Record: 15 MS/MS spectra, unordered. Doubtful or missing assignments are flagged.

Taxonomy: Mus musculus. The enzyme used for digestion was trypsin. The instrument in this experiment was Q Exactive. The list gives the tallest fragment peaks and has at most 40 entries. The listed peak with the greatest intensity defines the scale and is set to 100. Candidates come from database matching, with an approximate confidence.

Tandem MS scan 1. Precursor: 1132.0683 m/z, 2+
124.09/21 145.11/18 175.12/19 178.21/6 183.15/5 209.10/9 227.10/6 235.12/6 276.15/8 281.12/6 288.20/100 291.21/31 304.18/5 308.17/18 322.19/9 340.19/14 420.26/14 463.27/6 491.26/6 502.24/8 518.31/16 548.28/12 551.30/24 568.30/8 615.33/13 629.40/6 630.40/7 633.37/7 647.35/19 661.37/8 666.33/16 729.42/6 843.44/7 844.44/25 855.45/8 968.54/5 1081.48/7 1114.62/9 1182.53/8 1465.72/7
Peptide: [iTRAQ4plex]-YPIE[Methyl]HGIITNWDDMEK[iTRAQ4plex], probability 85%
Explained intensity: 38%; Order taken from the database: P2-I3, N10-D12
Assignments: 145.11 is intact tag | 291.21 is y1 | 308.17 is b1 | 420.26 is y2 | 491.26 is internal PIE[Methyl]H | 518.31 is b3 | 548.28 is internal PIE[Methyl]HG | 551.30 is y3 | 633.37 is a4 | 661.37 is b4 | 666.33 is y4 | 855.45 is b6 | 968.54 is b7 | 1081.48 is y7 | 1182.53 is y8 | 1465.72 is y11

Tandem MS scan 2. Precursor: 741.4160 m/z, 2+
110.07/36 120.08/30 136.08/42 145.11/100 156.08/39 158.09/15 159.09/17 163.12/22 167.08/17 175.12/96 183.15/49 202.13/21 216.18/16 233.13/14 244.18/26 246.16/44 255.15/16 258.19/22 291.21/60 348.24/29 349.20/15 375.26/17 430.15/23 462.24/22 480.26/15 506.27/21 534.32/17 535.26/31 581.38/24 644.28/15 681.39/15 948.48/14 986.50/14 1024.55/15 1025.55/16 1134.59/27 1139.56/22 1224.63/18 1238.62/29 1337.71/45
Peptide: [iTRAQ4plex]-VVDALGNAIDGK[iTRAQ4plex] with a sodium ion in place of a proton (+21.982 Da); the site is not settled, probability 35%
Assignments: 145.11 is intact tag | 216.18 is a1 | 244.18 is b1 | 291.21 is y1 | 348.24 is y2 | 1024.55 is y9 | 1025.55 is y9 iso1 | 1134.59 is b10 | 1139.56 is y10

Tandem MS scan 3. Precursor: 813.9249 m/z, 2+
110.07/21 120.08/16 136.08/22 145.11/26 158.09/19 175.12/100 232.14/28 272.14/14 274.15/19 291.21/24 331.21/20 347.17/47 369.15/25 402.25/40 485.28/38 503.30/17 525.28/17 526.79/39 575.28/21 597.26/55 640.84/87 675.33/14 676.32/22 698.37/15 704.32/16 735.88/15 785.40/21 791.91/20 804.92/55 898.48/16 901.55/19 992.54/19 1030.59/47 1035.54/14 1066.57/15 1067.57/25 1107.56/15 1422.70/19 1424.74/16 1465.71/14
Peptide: [iTRAQ4plex]-SDIDEIVLVGGSTR with a sodium ion in place of a proton (+21.982 Da); the site is not settled, probability 40%
Assignments: 145.11 is intact tag | 158.09 is y1-NH3 | 175.12 is y1 | 232.14 is b1 | 347.17 is b2 | 597.26 is b4 | 640.84 is y12++ | 804.92 is parent-H2O++ | 901.55 is y9 | 1030.59 is y10

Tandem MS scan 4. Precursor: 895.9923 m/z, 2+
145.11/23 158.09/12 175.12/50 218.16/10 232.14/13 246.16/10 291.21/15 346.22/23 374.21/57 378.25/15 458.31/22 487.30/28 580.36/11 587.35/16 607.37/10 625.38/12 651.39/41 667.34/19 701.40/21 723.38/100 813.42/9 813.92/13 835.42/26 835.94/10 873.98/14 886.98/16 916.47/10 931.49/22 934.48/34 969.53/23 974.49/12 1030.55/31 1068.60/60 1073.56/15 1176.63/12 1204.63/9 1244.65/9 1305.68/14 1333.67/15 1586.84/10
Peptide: [iTRAQ4plex]-TGAIVDVPVGEELLGR, carrying a sodium ion in place of a proton (+21.982 Da) at an undetermined site, probability 90%
Assignments: 145.11 is intact tag | 158.09 is y1-NH3 | 175.12 is y1 | 218.16 is a1 | 232.14 is y2 | 246.16 is b1 | 346.22 is a3 | 374.21 is b3 | 458.31 is y4 | 487.30 is b4 | 587.35 is y5 | 723.38 is b6 | 886.98 is parent-H2O++ | 969.53 is y9 | 1068.60 is y10 | 1176.63 is a11 | 1204.63 is b11 | 1305.68 is a12 | 1333.67 is b12

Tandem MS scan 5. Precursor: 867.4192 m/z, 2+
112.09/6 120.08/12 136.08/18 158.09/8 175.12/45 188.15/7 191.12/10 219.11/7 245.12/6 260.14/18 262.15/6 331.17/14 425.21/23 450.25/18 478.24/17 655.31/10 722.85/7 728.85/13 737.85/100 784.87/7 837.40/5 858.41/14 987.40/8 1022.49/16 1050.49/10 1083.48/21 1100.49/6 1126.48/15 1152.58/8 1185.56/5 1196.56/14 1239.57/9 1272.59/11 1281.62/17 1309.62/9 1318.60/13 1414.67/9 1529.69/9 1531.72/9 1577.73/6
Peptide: unknown

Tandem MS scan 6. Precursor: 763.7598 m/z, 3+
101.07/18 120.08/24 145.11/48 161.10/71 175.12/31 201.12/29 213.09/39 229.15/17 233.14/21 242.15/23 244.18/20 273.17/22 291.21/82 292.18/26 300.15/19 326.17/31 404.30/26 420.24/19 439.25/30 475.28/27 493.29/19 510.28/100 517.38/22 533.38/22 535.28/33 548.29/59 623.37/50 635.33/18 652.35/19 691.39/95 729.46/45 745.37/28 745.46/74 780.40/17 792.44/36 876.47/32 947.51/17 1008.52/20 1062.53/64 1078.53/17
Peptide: [iTRAQ4plex]-QFQSQLADLQQLP[Oxidation]DILK[iTRAQ4plex], probability 65%
Assignments: 101.07 is imm Q | 120.08 is imm F | 145.11 is intact tag | 273.17 is b1 | 291.21 is y1 | 300.15 is internal LAD | 404.30 is y2 | 420.24 is b2 | 517.38 is y3 | 548.29 is b3 | 635.33 is b4 | 745.37 is b5-H2O | 745.46 is y5 | 876.47 is b6 | 947.51 is b7 | 1062.53 is b8

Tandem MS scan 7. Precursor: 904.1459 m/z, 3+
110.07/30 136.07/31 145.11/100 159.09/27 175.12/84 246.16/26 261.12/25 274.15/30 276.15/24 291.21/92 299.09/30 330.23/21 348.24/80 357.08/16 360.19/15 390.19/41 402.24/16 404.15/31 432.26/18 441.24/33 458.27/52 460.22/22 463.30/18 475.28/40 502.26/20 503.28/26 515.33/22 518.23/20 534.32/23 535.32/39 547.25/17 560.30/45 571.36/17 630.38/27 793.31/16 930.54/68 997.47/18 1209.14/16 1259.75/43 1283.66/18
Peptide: [iTRAQ4plex]-MNLGVGAYRDDN[Deamidated]GK[iTRAQ4plex]PYVLPSVR, probability 90%
Explained intensity: 53%; Order taken from the database: V5-N12, G13-K14, P15-V17, P19-V21
Assignments: 136.07 is imm Y | 145.11 is intact tag | 175.12 is y1 | 261.12 is internal PY | 276.15 is b1 | 330.23 is internal GK[iTRAQ4plex] | 360.19 is internal PYV | 390.19 is b2 | 441.24 is y4-NH3 | 458.27 is y4 | 475.28 is a3 | 503.28 is b3 | 560.30 is b4 | 571.36 is y5 | 630.38 is y10++ | 930.54 is y8 | 1209.14 is y21-H2O++ | 1259.75 is y10

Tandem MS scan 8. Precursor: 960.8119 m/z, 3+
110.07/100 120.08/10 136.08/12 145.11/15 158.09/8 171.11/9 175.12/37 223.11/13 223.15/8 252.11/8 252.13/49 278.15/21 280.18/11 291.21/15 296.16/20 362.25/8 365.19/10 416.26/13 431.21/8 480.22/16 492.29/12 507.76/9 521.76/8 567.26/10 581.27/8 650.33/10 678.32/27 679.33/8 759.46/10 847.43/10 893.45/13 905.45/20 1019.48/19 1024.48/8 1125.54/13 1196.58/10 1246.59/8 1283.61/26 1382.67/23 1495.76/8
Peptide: [iTRAQ4plex]-LTTPT[Formyl]YGDLNHLVSATMSGVTTC[Carbamidomethyl]LR, probability 10%; else [iTRAQ4plex]-LT[Formyl]TPTYGDLNHLVSATMSGVTTC[Carbamidomethyl]LR, probability 10%; else [iTRAQ4plex]-LTT[Formyl]PTYGDLNHLVSATMSGVTTC[Carbamidomethyl]LR, probability 10%
Assignments (best match): 110.07 is imm H | 136.08 is imm Y | 145.11 is intact tag | 158.09 is y1-NH3 | 175.12 is y1 | 252.11 is internal NH | 365.19 is internal LNH | 431.21 is y3-NH3 | 480.22 is internal DLNH | 650.33 is y5 | 893.45 is y8 | 1024.48 is y9 | 1125.54 is y10 | 1196.58 is y11 | 1283.61 is y12 | 1382.67 is y13 | 1495.76 is y14

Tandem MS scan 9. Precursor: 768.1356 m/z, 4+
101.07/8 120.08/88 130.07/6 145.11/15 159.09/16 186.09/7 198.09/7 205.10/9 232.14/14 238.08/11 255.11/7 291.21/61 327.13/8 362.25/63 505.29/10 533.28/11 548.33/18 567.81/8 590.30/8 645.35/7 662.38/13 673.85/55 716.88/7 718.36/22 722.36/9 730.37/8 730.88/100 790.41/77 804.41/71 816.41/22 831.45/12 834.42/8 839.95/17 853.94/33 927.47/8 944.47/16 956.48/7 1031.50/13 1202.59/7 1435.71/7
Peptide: [iTRAQ4plex]-SGPFGQIFRPDNFVFGQSGAGN[Ammonia-loss]NWAK[iTRAQ4plex], probability 65%; else [iTRAQ4plex]-SGPFGQIFRPDNFVFGQSGAGNN[Ammonia-loss]WAK[iTRAQ4plex], probability 5%
Assignments (best match): 101.07 is imm Q | 120.08 is imm F | 145.11 is intact tag | 159.09 is imm W | 186.09 is internal GQ | 205.10 is internal FG | 232.14 is b1 | 291.21 is y1 | 327.13 is internal PDN | 362.25 is y2 | 505.29 is a4 | 533.28 is b4 | 548.33 is y3 | 567.81 is b9++ | 590.30 is b5 | 645.35 is y4-NH3 | 662.38 is y4 | 673.85 is b11++ | 718.36 is b6 | 722.36 is b12-NH3++ | 730.88 is b12++ | 804.41 is b13++ | 816.41 is y6 | 831.45 is b7 | 853.94 is b14++ | 944.47 is y8 | 1031.50 is y9

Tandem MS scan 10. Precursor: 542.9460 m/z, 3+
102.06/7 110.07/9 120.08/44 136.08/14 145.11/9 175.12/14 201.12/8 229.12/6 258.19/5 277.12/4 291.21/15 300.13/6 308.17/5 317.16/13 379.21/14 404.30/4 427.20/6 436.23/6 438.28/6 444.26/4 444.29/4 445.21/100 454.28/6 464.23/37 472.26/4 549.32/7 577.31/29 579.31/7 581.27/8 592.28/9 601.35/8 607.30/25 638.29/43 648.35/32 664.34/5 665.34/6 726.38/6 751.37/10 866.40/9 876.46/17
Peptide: [iTRAQ4plex]-GDFIALDLGGSS[Formyl]FR, probability 45%; else [iTRAQ4plex]-GDFIALDLGGS[Formyl]SFR, probability 45%
Assignments (best match): 120.08 is imm F | 145.11 is intact tag | 175.12 is y1 | 201.12 is internal LD-CO | 229.12 is internal LD | 317.16 is b2 | 436.23 is a3 | 464.23 is b3 | 549.32 is a4 | 577.31 is b4 | 581.27 is y5 | 638.29 is y6 | 648.35 is b5 | 751.37 is y7 | 866.40 is y8 | 876.46 is b7

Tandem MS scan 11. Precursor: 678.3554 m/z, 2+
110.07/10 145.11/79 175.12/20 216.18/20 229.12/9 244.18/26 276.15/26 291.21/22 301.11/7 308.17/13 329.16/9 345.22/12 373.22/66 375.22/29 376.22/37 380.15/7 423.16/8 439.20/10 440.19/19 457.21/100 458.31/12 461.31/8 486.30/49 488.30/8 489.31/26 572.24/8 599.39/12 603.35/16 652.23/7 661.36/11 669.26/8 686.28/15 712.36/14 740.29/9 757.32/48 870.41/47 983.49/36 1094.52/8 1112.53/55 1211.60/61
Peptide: [iTRAQ4plex]-VEIIANDQGN[Ammonia-loss]R, probability 55%; else [iTRAQ4plex]-VEIIANDQ[Ammonia-loss]GNR, probability 20%
Assignments (best match): 145.11 is intact tag | 175.12 is y1 | 216.18 is a1 | 244.18 is b1 | 301.11 is internal AND | 329.16 is y3 | 345.22 is a2 | 373.22 is b2 | 439.20 is y4-H2O | 440.19 is y4-NH3 | 457.21 is y4 | 458.31 is a3 | 486.30 is b3 | 572.24 is y5 | 599.39 is b4 | 669.26 is y6-NH3 | 686.28 is y6 | 740.29 is y7-NH3 | 757.32 is y7 | 870.41 is y8 | 983.49 is y9 | 1094.52 is y10-H2O | 1112.53 is y10

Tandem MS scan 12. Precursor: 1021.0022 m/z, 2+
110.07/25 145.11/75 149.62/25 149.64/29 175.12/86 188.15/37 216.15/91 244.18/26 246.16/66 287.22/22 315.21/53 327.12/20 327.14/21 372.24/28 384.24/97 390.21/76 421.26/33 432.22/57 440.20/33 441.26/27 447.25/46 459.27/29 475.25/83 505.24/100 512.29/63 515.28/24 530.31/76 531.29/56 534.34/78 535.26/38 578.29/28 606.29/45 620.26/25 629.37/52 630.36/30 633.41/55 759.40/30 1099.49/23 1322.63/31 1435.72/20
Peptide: [iTRAQ4plex]-AVC[Carbamidomethyl]MLSNTTAIAEAW[Dioxidation]AR, probability 85%
Explained intensity: 39%; Order taken from the database: S6-E13, A14-W15
Assignments: 145.11 is intact tag | 175.12 is y1 | 188.15 is a1 | 216.15 is b1 | 246.16 is y2 | 287.22 is a2 | 315.21 is b2 | 447.25 is a3 | 475.25 is b3 | 535.26 is y4 | 578.29 is a4 | 606.29 is b4 | 1322.63 is y12 | 1435.72 is y13

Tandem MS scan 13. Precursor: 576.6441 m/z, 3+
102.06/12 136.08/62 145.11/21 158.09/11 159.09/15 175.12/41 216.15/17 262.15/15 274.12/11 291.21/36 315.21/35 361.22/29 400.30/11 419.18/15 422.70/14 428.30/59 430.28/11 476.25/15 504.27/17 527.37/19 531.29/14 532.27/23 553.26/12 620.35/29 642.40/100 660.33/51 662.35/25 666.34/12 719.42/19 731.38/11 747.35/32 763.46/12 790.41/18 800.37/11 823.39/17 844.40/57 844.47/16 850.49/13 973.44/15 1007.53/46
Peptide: [iTRAQ4plex]-AVLVDLEPGT[Dehydrated]MDSVR, probability 80%
Assignments: 102.06 is imm E | 145.11 is intact tag | 158.09 is y1-NH3 | 175.12 is y1 | 216.15 is b1 | 315.21 is b2 | 361.22 is y3 | 400.30 is a3 | 422.70 is y8++ | 428.30 is b3 | 476.25 is y4 | 527.37 is b4 | 642.40 is b5 | 747.35 is y7 | 844.40 is y8 | 973.44 is y9

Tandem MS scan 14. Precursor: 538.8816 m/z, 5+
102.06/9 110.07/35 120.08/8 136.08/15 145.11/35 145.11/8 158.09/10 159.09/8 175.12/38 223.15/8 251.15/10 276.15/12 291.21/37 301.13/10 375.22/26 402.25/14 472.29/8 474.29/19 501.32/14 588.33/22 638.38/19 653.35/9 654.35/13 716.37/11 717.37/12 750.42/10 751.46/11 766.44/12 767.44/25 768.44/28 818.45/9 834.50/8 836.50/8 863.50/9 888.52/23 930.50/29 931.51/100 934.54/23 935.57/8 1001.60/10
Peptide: [iTRAQ4plex]-MVVNEGADGGQSVYHIHLHVLGGR at M+1, probability 99%
Explained intensity: 45%; Order taken from the database: G6-H15, L21-G23
Assignments: 102.06 is imm E | 110.07 is imm H | 136.08 is imm Y | 145.11 is intact tag | 158.09 is y1-NH3 | 175.12 is y1 | 276.15 is b1 | 375.22 is b2 | 402.25 is y4 | 474.29 is b3 | 501.32 is y5 | 588.33 is b4 | 638.38 is y6 | 717.37 is b5 | 751.46 is y7 | 888.52 is y8 | 1001.60 is y9

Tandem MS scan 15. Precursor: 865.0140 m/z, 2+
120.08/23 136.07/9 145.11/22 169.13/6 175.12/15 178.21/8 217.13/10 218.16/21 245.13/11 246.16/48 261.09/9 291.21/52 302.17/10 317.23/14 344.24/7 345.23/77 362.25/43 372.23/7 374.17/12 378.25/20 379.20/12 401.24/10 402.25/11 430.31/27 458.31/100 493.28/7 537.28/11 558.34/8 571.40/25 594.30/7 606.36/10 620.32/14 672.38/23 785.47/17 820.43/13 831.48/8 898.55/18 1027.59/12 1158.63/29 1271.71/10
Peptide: [iTRAQ4plex]-TVLIMELINN[Ammonia-loss]VAK[iTRAQ4plex], probability 60%; else [iTRAQ4plex]-TVLIMELIN[Ammonia-loss]NVAK[iTRAQ4plex], probability 15%
Assignments (best match): 145.11 is intact tag | 218.16 is a1 | 246.16 is b1 | 261.09 is internal ME | 291.21 is y1 | 317.23 is a2 | 344.24 is y2-H2O | 345.23 is b2 | 362.25 is y2 | 374.17 is internal IME | 430.31 is a3 | 458.31 is b3 | 558.34 is y4 | 571.40 is b4 | 672.38 is y5 | 785.47 is y6 | 831.48 is b6 | 898.55 is y7 | 1027.59 is y8 | 1158.63 is y9 | 1271.71 is y10